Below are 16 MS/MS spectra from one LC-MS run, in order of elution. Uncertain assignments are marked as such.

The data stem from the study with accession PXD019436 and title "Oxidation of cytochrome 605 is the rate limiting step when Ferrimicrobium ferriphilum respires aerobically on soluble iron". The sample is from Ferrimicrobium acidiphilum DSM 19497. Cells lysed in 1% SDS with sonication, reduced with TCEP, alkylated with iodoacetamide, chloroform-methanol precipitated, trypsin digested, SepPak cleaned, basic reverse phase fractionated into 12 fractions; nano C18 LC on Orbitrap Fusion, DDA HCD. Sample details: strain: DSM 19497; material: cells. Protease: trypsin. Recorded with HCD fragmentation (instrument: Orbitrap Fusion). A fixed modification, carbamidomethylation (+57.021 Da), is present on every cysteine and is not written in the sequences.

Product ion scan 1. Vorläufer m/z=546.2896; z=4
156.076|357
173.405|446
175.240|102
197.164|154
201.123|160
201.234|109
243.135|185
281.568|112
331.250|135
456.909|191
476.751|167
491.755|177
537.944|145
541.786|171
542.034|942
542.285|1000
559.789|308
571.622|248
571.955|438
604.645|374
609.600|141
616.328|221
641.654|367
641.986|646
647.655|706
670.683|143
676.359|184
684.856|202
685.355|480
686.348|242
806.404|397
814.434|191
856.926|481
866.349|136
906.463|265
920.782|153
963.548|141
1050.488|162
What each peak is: y1+ = 156.076; y10++ = 559.789; y11++ = 616.328; y12++ = 684.856; y12+++ = 456.909; y15++ = 806.404; y15+++ = 537.944; y16++ = 856.926; y16+++ = 571.622; y17++ = 906.463; y17+++ = 604.645; y18+++ = 647.655; y19+++ = 685.355; b8+ = 814.434; b19+++ = 676.359; precursor-H2O++++ = 541.786; precursor-NH3++++ = 542.034; internal VT = 201.123; internal IE = 243.135; precursor-NH3++++ isotope = 542.285; y16+++ isotope = 571.955
Leading candidate: KIEVTGGEHLHVRPVSEGTH
Match confidence: probable
Mods: none
Formula: C94H152N30O30
Monoisotopic mass: 2181.1291 Da
Bond coverage: 9 of 19

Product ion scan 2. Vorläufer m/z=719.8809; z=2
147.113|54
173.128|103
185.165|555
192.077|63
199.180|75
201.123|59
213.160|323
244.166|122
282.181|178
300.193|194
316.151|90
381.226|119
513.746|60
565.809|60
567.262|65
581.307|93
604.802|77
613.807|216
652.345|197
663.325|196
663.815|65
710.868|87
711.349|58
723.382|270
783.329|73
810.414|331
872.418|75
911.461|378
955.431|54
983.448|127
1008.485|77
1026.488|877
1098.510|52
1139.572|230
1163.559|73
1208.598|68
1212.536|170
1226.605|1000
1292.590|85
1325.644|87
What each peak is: y1+ = 147.113; y2+ = 244.166; y3+ = 381.226; y5+ = 581.307; y6+ = 652.345; y7+ = 723.382; y8+ = 810.414; y9+ = 911.461; y10+ = 1026.488; y10++ = 513.746; y11+ = 1139.572; y12+ = 1226.605; y12++ = 613.807; b2+ = 213.160; b3+ = 300.193; y10-H2O+ = 1008.485; y12-H2O+ = 1208.598; y12-H2O++ = 604.802; b3-H2O+ = 282.181; a2+ = 185.165; internal SI-CO = 173.128; internal SI = 201.123; internal SID = 316.151
Leading candidate: IVSIDTSAAEAHPK
Match confidence: confident
Mods: none
Formula: C62H103N17O22
Monoisotopic mass: 1437.7464 Da
Bond coverage: 11 of 13

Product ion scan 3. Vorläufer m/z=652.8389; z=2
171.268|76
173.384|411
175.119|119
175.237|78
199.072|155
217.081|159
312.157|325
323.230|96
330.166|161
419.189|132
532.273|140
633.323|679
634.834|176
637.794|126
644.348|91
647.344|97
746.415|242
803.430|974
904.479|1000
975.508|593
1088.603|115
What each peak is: y1+ = 175.119; y3+ = 419.189; y4+ = 532.273; y5+ = 633.323; y6+ = 746.415; y7+ = 803.430; y8+ = 904.479; y9+ = 975.508; y10+ = 1088.603; b2+ = 217.081; b3+ = 330.166; b2-H2O+ = 199.072; b3-H2O+ = 312.157
Leading candidate: ESLATGITIEDR
Match confidence: confident
Mods: none
Formula: C54H93N15O22
Monoisotopic mass: 1303.6620 Da
Bond coverage: 9 of 11

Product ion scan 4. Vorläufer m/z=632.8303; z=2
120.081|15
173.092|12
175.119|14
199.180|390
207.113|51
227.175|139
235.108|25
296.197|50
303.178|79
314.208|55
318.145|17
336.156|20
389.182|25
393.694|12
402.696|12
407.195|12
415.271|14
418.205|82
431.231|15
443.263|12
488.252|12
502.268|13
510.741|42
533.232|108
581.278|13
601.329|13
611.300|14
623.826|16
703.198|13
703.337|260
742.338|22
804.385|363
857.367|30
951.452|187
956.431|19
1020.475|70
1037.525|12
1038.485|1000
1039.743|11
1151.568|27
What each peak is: y1+ = 175.119; y3+ = 303.178; y4+ = 418.205; y5+ = 533.232; y7+ = 703.337; y8+ = 804.385; y8++ = 402.696; y9+ = 951.452; y10+ = 1038.485; y11+ = 1151.568; b2+ = 227.175; b3+ = 314.208; y8-H2O++ = 393.694; y10-H2O+ = 1020.475; y10-H2O++ = 510.741; b3-H2O+ = 296.197; b4-H2O+ = 443.263; a2+ = 199.180; precursor-H2O++ = 623.826; internal TA = 173.092; internal SF-CO = 207.113; internal SF = 235.108; internal SFT-H2O = 318.145; internal SFT = 336.156; internal SFTA = 407.195; immonium F = 120.081
Leading candidate: LISFTAVDDAGR
Match confidence: confident
Mods: none
Formula: C55H89N15O19
Monoisotopic mass: 1263.6459 Da
Bond coverage: 9 of 11

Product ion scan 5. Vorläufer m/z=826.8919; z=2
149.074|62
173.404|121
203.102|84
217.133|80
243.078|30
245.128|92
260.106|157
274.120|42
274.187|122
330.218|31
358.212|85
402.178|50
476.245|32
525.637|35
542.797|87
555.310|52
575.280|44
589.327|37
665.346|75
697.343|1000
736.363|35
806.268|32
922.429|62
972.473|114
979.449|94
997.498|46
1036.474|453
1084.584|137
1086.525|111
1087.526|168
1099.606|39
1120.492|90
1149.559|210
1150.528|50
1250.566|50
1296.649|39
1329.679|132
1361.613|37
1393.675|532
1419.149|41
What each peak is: y2+ = 274.187; y4+ = 476.245; y5+ = 589.327; y6+ = 736.363; y8+ = 922.429; y9+ = 979.449; y10+ = 1036.474; y11+ = 1149.559; y11++ = 575.280; y13+ = 1393.675; y13++ = 697.343; b2+ = 260.106; y10-CH4SO+ = 972.473; y13-CH4SO+ = 1329.679; y13-CH4SO++ = 665.346; b2-NH3+ = 243.078; internal PF-CO = 217.133; internal PF = 245.128; internal PFL = 358.212
Leading candidate: MQPFLGGGEM[Oxidation]ISDVR
Match confidence: confident
Mods: oxidation on M10
Formula: C70H113N19O23S2
Monoisotopic mass: 1651.7698 Da
Bond coverage: 9 of 14

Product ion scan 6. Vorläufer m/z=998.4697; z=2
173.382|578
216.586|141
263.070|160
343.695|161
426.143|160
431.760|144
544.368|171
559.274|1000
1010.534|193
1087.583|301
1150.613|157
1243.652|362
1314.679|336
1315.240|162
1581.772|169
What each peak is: y10+ = 1087.583; y12+ = 1243.652; y13+ = 1314.679; b2+ = 263.070
Leading candidate: M[Oxidation]DYQQAGVDLVNAEEAVK
Match confidence: possible

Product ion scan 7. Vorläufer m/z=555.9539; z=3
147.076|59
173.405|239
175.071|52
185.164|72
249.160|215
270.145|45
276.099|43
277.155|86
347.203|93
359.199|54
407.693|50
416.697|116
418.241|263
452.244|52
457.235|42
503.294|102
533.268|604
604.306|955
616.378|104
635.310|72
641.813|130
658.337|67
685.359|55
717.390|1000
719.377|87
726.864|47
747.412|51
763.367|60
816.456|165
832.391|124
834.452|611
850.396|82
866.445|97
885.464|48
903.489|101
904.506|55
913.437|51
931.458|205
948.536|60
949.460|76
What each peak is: y3+ = 347.203; y4+ = 418.241; y5+ = 533.268; y6+ = 604.306; y7+ = 717.390; y7++ = 359.199; y8+ = 816.456; y9+ = 903.489; y9++ = 452.244; b2+ = 175.071; b6+ = 635.310; b7+ = 763.367; b8+ = 850.396; b9+ = 949.460; b3-H2O+ = 270.145; b8-H2O+ = 832.391; b9-CH4SO+ = 885.464; b9-H2O+ = 931.458; a2+ = 147.076; internal M[Oxidation]Q = 276.099
Leading candidate: SSLSLM[Oxidation]QSVIADATAR
Match confidence: confident
Mods: oxidation on M6
Formula: C68H120N20O26S
Monoisotopic mass: 1664.8403 Da
Bond coverage: 9 of 15

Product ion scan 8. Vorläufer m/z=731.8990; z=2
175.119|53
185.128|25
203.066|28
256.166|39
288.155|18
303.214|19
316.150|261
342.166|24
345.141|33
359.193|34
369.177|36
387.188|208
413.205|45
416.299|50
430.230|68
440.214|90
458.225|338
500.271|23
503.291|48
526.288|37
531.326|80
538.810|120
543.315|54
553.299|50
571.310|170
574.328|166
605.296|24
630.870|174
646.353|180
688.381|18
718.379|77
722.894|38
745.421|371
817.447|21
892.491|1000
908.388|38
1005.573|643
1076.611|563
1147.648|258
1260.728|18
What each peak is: y1+ = 175.119; y2+ = 303.214; y3+ = 416.299; y4+ = 531.326; y5+ = 646.353; y6+ = 745.421; y7+ = 892.491; y8+ = 1005.573; y8++ = 503.291; y9+ = 1076.611; y9++ = 538.810; y10+ = 1147.648; y10++ = 574.328; y11+ = 1260.728; y11++ = 630.870; y12++ = 688.381; b2+ = 203.066; b3+ = 316.150; b4+ = 387.188; b5+ = 458.225; b6+ = 571.310; b7+ = 718.379; b8+ = 817.447; b4-H2O+ = 369.177; b5-H2O+ = 440.214; b6-H2O+ = 553.299; a3+ = 288.155; a4+ = 359.193; a5+ = 430.230; a6+ = 543.315; precursor-H2O++ = 722.894; internal LA = 185.128; internal LAA = 256.166
Leading candidate: SDLAALFVDDLKR
Match confidence: confident
Mods: none
Formula: C65H107N17O21
Monoisotopic mass: 1461.7827 Da
Bond coverage: 12 of 12

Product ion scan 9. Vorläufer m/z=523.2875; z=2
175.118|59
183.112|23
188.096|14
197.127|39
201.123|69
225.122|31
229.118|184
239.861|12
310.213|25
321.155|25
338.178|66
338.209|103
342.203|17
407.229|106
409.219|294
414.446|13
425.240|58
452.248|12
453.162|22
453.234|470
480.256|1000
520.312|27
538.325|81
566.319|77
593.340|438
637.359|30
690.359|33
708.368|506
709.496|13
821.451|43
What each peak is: y1+ = 175.118; y3+ = 409.219; y4+ = 480.256; y5+ = 593.340; y6+ = 708.368; y7+ = 821.451; b2+ = 225.122; b3+ = 338.209; b4+ = 453.234; b5+ = 566.319; b6+ = 637.359; y2-NH3+ = 321.155; y6-H2O+ = 690.359; a2+ = 197.127; a3+ = 310.213; a4+ = 425.240; a5+ = 538.325; internal LD-CO = 201.123; internal LD = 229.118; internal LLD = 342.203
Leading candidate: [Gln->pyro-Glu]-QLLDIAAYR
Match confidence: confident
Mods: cyclisation to pyroglutamate on the N-terminus
Formula: C48H76N12O14
Monoisotopic mass: 1044.5604 Da
Bond coverage: 6 of 8

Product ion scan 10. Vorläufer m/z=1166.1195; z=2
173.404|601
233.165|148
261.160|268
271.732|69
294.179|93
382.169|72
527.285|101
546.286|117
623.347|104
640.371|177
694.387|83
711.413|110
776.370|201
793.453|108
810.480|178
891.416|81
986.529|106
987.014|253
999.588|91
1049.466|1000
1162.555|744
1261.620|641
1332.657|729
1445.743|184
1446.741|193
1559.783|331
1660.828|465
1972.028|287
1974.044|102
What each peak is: y6+ = 776.370; y9+ = 1049.466; y10+ = 1162.555; y11+ = 1261.620; y12+ = 1332.657; y13+ = 1445.743; y14+ = 1559.783; y15+ = 1660.828; b2+ = 261.160; b9+ = 999.588; a2+ = 233.165; internal PTLTN = 527.285; internal PTLTNL = 640.371; y13+ isotope = 1446.741
Leading candidate: LFVPTLTNLAVIGTDTEWGQR
Match confidence: confident
Mods: none
Formula: C106H167N27O32
Monoisotopic mass: 2330.2270 Da
Bond coverage: 9 of 20

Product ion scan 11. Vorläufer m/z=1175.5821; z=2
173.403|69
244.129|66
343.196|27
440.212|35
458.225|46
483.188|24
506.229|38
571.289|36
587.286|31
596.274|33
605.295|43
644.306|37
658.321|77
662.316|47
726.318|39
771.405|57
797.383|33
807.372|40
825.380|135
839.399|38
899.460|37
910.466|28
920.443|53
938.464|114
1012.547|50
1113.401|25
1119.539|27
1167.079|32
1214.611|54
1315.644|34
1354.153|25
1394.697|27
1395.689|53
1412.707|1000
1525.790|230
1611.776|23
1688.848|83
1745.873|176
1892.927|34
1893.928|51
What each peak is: y4+ = 571.289; y5+ = 658.321; y6+ = 771.405; y7+ = 899.460; y8+ = 1012.547; y10+ = 1214.611; y11+ = 1315.644; y12+ = 1412.707; y13+ = 1525.790; y14+ = 1688.848; y15+ = 1745.873; y16+ = 1892.927; b3+ = 244.129; b4+ = 343.196; b5+ = 458.225; b6+ = 605.295; b7+ = 662.316; b8+ = 825.380; b9+ = 938.464; b18+ = 1893.928; y12-H2O+ = 1394.697; y12-NH3+ = 1395.689; b5-H2O+ = 440.212; b6-H2O+ = 587.286; b7-H2O+ = 644.306; b8-H2O+ = 807.372; b9-H2O+ = 920.443; a8+ = 797.383; a9+ = 910.466; precursor-NH3++ = 1167.079; internal DFGY = 483.188
Leading candidate: SGVVDFGYLPTSDLQLSNYFK
Match confidence: confident
Mods: none
Formula: C109H160N24O34
Monoisotopic mass: 2349.1529 Da
Bond coverage: 15 of 20

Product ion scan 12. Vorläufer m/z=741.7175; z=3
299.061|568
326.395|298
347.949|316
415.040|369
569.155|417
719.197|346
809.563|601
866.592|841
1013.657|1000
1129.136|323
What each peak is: y7+ = 809.563; y8+ = 866.592; y9+ = 1013.657
Leading candidate: VDM[Oxidation]DAYQEEIFGPVLLVLR
Match confidence: possible

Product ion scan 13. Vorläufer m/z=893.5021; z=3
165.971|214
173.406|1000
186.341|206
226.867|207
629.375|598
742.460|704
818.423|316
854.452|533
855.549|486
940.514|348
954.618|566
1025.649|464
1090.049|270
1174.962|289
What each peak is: y5+ = 629.375; y6+ = 742.460; y7+ = 855.549; y8+ = 954.618; y9+ = 1025.649; b10+ = 940.514
Leading candidate: VLEAGSLAQAPAIEAMTAVLLNINLR
Match confidence: possible

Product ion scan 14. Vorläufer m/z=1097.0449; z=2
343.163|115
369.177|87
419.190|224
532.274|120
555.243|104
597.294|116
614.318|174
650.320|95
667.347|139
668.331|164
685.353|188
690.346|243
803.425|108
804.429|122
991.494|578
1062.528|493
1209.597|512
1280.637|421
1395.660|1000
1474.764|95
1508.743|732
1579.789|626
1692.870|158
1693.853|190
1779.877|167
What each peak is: y3+ = 419.190; y4+ = 532.274; y6+ = 690.346; y7+ = 803.425; y9+ = 991.494; y10+ = 1062.528; y11+ = 1209.597; y12+ = 1280.637; y13+ = 1395.660; y14+ = 1508.743; y15+ = 1579.789; y16+ = 1692.870; b3+ = 343.163; b6+ = 614.318; b7+ = 685.353; b6-NH3+ = 597.294; b7-H2O+ = 667.347; b7-NH3+ = 668.331
Leading candidate: LNDASLAIDAFAGMLSAIEDR
Match confidence: confident
Mods: none
Formula: C94H153N25O33S
Monoisotopic mass: 2192.0783 Da
Bond coverage: 13 of 20

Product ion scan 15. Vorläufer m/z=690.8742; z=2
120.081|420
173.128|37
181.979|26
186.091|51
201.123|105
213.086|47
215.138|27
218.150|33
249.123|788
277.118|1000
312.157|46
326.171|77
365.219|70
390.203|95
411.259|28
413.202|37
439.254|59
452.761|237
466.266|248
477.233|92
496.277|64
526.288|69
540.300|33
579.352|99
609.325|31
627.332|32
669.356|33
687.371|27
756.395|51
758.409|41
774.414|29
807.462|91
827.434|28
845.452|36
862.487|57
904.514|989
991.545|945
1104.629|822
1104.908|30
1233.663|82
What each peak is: y2+ = 218.150; y3+ = 365.219; y4+ = 466.266; y5+ = 579.352; y7+ = 807.462; y8+ = 904.514; y8++ = 452.761; y9+ = 991.545; y9++ = 496.277; y10+ = 1104.629; y11+ = 1233.663; b2+ = 277.118; b3+ = 390.203; b4+ = 477.233; y2-NH3+ = 201.123; a2+ = 249.123; internal PD = 213.086; internal IT = 215.138; internal PDL = 326.171; internal ISPD = 413.202; internal PDLI = 439.254; internal PDLIT = 540.300; internal PDLITF = 687.371; immonium F = 120.081
Leading candidate: FEISPDLITFAK
Match confidence: confident
Mods: none
Formula: C66H101N13O19
Monoisotopic mass: 1379.7337 Da
Bond coverage: 9 of 11

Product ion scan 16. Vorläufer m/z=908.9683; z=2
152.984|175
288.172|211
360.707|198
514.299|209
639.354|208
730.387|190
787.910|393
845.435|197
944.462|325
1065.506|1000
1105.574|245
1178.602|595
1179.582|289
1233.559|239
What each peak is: y4+ = 514.299; y7+ = 845.435; y9+ = 1065.506; y10+ = 1178.602; y13++ = 787.910; b5+ = 639.354; y12-H2O++ = 730.387
Leading candidate: ELPWLIGYEAMPLER
Match confidence: probable
Mods: none
Formula: C85H129N19O23S
Monoisotopic mass: 1815.9229 Da
Bond coverage: 5 of 14